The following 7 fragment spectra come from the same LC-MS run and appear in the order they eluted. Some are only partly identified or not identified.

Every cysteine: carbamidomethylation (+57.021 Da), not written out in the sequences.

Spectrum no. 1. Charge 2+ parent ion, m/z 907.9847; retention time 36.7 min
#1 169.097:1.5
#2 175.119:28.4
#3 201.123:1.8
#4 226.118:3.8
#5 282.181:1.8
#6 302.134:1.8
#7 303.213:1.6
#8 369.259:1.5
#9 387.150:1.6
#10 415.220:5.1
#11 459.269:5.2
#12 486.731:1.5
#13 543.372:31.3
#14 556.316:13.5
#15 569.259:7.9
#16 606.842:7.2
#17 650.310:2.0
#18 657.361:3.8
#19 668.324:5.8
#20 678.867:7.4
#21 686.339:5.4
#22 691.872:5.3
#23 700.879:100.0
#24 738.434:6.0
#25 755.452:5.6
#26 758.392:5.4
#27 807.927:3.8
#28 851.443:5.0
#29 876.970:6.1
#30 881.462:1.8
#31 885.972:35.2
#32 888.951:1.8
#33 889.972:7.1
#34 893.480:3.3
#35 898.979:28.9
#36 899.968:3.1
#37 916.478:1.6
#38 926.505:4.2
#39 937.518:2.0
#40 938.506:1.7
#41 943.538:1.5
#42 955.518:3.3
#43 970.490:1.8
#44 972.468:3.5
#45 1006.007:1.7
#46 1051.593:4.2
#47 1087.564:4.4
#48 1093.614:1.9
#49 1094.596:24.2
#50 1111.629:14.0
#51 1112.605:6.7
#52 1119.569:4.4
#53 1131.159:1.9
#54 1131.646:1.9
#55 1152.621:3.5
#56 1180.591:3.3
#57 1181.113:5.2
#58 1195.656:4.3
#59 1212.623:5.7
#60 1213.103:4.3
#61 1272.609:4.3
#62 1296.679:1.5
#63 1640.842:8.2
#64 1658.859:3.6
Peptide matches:
#1 LSVDSTTPASTPDVLRR: almost certain, 99%
Theoretical neutral mass: 1813.9534 Da; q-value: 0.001; Neutral mass: 1813.955 Da; Residues the ladder does not order: P8-A9, S10-T11, P12-D13, V14-R16
Marked peaks:
175.119  y1
543.372  y4
755.452  y6
943.538  y8
1111.629  y10
556.316  y10^2+
606.842  y11^2+
657.361  y12^2+
700.879  y13^2+
758.392  y14^2+
807.927  y15^2+
851.443  y16^2+
201.123  b2
415.220  b4
1272.609  b13
1640.842  b16
738.434  y6-NH3
926.505  y8-NH3
1093.614  y10-H2O
1094.596  y10-NH3
1195.656  y11-NH3
1296.679  y12-NH3
691.872  y13-H2O^2+
282.181  b3-H2O
686.339  b7-H2O
898.979  precursor-H2O^2+
169.097  int. PA
302.134  int. SVD
369.259  int. VLR
569.259  int. PASTPD

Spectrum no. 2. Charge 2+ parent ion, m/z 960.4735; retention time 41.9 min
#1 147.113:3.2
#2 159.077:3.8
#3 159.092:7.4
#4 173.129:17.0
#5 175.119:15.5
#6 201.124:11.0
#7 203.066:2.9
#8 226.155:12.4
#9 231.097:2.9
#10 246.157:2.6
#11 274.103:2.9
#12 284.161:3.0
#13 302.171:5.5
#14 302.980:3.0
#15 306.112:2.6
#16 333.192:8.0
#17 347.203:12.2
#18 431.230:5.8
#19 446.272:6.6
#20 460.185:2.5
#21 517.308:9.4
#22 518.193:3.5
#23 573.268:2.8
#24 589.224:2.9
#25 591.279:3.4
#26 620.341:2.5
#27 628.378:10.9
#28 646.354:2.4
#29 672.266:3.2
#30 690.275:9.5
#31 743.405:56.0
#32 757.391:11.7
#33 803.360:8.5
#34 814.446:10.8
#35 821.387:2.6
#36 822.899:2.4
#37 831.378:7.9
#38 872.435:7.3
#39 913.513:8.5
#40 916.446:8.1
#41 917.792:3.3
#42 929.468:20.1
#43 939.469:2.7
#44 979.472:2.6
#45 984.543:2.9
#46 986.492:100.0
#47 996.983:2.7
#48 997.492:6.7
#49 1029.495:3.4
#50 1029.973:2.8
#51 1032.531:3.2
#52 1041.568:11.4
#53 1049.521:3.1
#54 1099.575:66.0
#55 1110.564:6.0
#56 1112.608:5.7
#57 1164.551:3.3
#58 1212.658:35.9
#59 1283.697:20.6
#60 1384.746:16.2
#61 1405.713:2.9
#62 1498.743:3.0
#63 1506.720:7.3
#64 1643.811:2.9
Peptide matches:
#1 TETGM[+15.9949]TALLGGEPEAVTAR: almost certain, 99%
Theoretical neutral mass: 1918.9306 Da; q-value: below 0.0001; Neutral mass: 1918.932 Da; Residues the ladder does not order: T1-E2, T3-M5, G11-E12
Marked peaks:
175.119  y1
246.157  y2
347.203  y3
446.272  y4
517.308  y5
646.354  y6
743.405  y7
929.468  y9
986.492  y10
1099.575  y11
1212.658  y12
1283.697  y13
1384.746  y14
231.097  b2
757.391  y15-H2O^2+
518.193  b5-H2O
690.275  b7-H2O
803.360  b8-H2O
916.446  b9-H2O
173.129  int. VT-CO
201.124  int. VT
306.112  int. TGM[+15.9949]
Likely interfering peptide: TGEENQGVIGLHHTGLADEYEPGLSVR/3 at m/z 960.14, with b2 159.077, y6 628.378, y9 1049.521, y10 1164.551, b16 1643.811

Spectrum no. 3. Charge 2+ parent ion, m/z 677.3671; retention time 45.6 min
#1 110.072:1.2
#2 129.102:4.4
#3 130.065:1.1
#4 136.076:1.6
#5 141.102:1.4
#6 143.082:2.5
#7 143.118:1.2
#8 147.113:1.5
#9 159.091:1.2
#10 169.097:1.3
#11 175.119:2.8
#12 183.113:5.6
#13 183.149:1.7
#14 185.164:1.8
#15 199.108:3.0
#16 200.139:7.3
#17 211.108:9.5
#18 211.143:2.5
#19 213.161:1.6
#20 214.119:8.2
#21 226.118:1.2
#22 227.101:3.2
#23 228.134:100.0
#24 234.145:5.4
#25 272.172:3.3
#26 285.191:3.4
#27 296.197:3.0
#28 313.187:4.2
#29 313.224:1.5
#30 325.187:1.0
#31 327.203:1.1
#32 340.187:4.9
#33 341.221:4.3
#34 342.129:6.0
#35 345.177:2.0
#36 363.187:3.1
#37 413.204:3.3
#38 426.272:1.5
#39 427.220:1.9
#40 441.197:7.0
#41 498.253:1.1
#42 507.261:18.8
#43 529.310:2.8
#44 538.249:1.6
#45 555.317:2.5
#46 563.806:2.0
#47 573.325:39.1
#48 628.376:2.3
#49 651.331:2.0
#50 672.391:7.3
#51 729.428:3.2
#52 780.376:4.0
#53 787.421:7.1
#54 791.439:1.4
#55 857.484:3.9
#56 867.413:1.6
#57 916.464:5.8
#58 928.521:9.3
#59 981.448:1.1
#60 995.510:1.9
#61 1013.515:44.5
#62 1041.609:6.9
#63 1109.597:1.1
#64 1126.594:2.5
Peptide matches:
#1 LNIPEDVPIESK: almost certain, 99%
Theoretical neutral mass: 1352.7187 Da; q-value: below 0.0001; Neutral mass: 1352.720 Da; Residues the ladder does not order: L1-N2, P8-I9
Marked peaks:
147.113  y1
234.145  y2
363.187  y3
573.325  y5
672.391  y6
787.421  y7
916.464  y8
1013.515  y9
507.261  y9^2+
1126.594  y10
563.806  y10^2+
228.134  b2
341.221  b3
129.102  y1-H2O
345.177  y3-H2O
555.317  y5-H2O
995.510  y9-H2O
498.253  y9-H2O^2+
211.108  b2-NH3
200.139  a2
313.224  a3
183.149  int. IP-CO
199.108  int. PE-CO
211.143  int. IP
227.101  int. PE
325.187  int. NIP
340.187  int. IPE
342.129  int. PED
427.220  int. PIES
441.197  int. PEDV
538.249  int. PEDVP
651.331  int. PEDVPI

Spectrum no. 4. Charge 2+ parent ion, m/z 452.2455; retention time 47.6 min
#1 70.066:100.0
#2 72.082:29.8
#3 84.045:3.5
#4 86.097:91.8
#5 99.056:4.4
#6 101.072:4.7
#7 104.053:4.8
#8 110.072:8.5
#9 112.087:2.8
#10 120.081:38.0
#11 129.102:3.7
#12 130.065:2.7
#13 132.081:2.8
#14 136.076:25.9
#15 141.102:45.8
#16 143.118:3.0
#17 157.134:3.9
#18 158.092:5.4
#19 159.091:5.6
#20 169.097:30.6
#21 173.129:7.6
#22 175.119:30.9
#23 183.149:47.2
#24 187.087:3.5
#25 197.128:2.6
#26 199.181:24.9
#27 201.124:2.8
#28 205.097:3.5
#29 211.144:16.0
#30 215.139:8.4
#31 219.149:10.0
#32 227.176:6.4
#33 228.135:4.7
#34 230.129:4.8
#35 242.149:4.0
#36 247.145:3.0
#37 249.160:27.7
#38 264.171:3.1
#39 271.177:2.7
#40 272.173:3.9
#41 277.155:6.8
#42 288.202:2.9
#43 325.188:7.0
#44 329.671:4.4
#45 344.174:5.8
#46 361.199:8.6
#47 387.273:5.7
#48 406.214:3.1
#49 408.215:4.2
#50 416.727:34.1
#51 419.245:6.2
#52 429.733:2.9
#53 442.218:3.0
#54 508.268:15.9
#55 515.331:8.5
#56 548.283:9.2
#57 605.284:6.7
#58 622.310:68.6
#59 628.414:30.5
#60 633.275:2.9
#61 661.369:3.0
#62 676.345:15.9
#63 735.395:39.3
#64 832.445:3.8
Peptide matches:
#1 APQFRER: about even, 50%
#2 anything else: about even, 50%
Neutral mass: 902.476 Da
Marked peaks:
175.119  y1
735.395  y5
832.445  y6
416.727  y6^2+
169.097  b2
158.092  y1-NH3
408.215  y6-NH3^2+
141.102  a2
70.066  immonium P
84.045  immonium E-H2O
101.072  immonium Q
112.087  immonium R-NH3
120.081  immonium F

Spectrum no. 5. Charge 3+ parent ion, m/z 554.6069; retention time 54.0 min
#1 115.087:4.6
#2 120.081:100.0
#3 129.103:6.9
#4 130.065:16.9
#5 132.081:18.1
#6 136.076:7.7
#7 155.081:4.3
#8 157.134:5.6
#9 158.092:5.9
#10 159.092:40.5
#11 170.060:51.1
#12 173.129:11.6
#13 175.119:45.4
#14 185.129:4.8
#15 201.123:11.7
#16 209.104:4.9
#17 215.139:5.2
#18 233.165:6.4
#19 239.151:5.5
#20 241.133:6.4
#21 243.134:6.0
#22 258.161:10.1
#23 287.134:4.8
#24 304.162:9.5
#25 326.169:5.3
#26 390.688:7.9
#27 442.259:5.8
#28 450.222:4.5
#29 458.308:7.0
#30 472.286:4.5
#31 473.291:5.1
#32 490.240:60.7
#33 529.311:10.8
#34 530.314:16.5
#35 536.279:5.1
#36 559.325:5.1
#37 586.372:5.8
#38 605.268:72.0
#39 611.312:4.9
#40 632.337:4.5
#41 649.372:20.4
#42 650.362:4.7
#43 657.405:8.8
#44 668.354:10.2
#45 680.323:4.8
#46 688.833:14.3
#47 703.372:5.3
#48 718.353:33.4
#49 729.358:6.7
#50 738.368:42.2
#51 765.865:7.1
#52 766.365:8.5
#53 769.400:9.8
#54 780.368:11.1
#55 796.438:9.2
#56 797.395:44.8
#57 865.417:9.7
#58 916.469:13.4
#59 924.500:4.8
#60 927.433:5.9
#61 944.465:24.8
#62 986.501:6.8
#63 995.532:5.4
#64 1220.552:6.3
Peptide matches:
#1 WVRPEEFLDWER: almost certain, 99%
Theoretical neutral mass: 1660.7998 Da; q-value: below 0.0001; Neutral mass: 1660.799 Da; Residues the ladder does not order: P4-E5
Marked peaks:
175.119  y1
304.162  y2
490.240  y3
605.268  y4
718.353  y5
865.417  y6
1220.552  y9
688.833  y10^2+
738.368  y11^2+
442.259  b3
668.354  b5
797.395  b6
944.465  b7
158.092  y1-NH3
287.134  y2-NH3
680.323  y10-NH3^2+
729.358  y11-H2O^2+
326.169  b5-NH3^2+
780.368  b6-NH3
390.688  b6-NH3^2+
927.433  b7-NH3
258.161  a2
769.400  a6
916.469  a7
120.081  immonium F
159.092  immonium W

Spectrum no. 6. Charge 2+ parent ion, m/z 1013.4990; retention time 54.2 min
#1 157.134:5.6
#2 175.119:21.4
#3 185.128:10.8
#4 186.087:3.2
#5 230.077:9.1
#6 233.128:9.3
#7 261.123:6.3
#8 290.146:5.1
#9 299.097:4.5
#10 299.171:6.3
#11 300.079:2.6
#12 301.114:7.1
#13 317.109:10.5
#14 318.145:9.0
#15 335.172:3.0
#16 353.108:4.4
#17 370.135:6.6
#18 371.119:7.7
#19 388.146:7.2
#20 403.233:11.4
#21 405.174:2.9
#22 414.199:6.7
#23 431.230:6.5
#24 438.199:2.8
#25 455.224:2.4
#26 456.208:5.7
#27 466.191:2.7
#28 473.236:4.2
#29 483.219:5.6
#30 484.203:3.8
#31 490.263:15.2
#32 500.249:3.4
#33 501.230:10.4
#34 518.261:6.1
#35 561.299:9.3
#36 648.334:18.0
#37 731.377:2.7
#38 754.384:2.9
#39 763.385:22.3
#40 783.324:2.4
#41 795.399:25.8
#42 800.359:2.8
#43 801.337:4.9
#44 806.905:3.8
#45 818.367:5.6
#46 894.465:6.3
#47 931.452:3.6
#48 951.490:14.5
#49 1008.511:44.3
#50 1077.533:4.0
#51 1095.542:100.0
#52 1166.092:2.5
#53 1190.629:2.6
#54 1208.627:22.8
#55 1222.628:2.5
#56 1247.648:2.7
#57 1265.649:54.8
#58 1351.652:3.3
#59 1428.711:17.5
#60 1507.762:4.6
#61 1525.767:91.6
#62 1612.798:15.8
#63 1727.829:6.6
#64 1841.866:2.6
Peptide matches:
#1 IANDSPYGLSGGVFSASLDR: almost certain, 99%
Theoretical neutral mass: 2024.9803 Da; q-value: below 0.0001; Neutral mass: 2024.983 Da; Residues the ladder does not order: I1-A2
Marked peaks:
175.119  y1
290.146  y2
403.233  y3
490.263  y4
561.299  y5
648.334  y6
795.399  y7
894.465  y8
951.490  y9
1008.511  y10
1095.542  y11
1208.627  y12
1265.649  y13
1428.711  y14
1525.767  y15
763.385  y15^2+
1612.798  y16
806.905  y16^2+
1727.829  y17
1841.866  y18
185.128  b2
299.171  b3
414.199  b4
501.230  b5
818.367  b8
931.452  b9
473.236  y4-NH3
1077.533  y11-H2O
1247.648  y13-H2O
1507.762  y15-H2O
754.384  y15-H2O^2+
483.219  b5-H2O
484.203  b5-NH3
800.359  b8-H2O
801.337  b8-NH3
157.134  a2
186.087  int. AN
230.077  int. ND
233.128  int. PY-CO
261.123  int. PY
299.097  int. NDS-H2O
301.114  int. AND
317.109  int. NDS
318.145  int. PYG
388.146  int. ANDS
405.174  int. SPYG
431.230  int. PYGL
518.261  int. PYGLS

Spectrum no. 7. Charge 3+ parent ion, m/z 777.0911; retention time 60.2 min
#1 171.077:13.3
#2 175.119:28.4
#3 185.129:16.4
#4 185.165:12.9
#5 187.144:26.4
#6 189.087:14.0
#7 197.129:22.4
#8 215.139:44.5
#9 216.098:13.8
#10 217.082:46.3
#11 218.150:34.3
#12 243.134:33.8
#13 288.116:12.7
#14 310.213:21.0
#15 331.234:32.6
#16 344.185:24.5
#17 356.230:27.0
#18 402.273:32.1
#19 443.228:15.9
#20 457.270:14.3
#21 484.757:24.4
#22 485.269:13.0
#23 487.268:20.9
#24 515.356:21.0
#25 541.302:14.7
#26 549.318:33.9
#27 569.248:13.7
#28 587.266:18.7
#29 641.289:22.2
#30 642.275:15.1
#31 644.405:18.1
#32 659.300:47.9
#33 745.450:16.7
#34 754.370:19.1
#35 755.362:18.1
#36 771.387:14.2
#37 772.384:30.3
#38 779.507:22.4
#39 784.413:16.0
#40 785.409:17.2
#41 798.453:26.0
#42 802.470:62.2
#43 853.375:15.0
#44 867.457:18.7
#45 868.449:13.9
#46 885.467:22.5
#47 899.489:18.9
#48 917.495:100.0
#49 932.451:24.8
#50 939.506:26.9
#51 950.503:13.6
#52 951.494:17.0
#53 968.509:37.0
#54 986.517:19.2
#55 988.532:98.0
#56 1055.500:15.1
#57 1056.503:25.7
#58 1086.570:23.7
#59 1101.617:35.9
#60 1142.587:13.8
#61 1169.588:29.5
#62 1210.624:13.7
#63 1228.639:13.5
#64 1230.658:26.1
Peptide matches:
#1 TDAGTNVLLTLELADGTELALAK: almost certain, 99%
Theoretical neutral mass: 2328.2424 Da; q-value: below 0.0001; Neutral mass: 2328.251 Da; Residues the ladder does not order: T1-D2, G4-V7, T17-E18, A22-K23
Marked peaks:
218.150  y2
331.234  y3
402.273  y4
515.356  y5
745.450  y7
802.470  y8
917.495  y9
988.532  y10
1101.617  y11
1230.658  y12
217.082  b2
288.116  b3
659.300  b7
772.384  b8
885.467  b9
986.517  b10
1228.639  b12
899.489  y9-H2O
641.289  b7-H2O
642.275  b7-NH3
754.370  b8-H2O
755.362  b8-NH3
867.457  b9-H2O
868.449  b9-NH3
968.509  b10-H2O
1210.624  b12-H2O
189.087  a2
185.129  int. LA
187.144  int. LT-CO
197.129  int. LT-H2O
215.139  int. LT
216.098  int. TN
243.134  int. LE
344.185  int. TLE
457.270  int. LTLE

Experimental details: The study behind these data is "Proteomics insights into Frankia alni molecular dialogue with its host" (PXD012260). The sample was sourced from Frankia alni ACN14a. Sample conditions: strain: ACN14a. Digestion: trypsin. Which instrument? Q Exactive.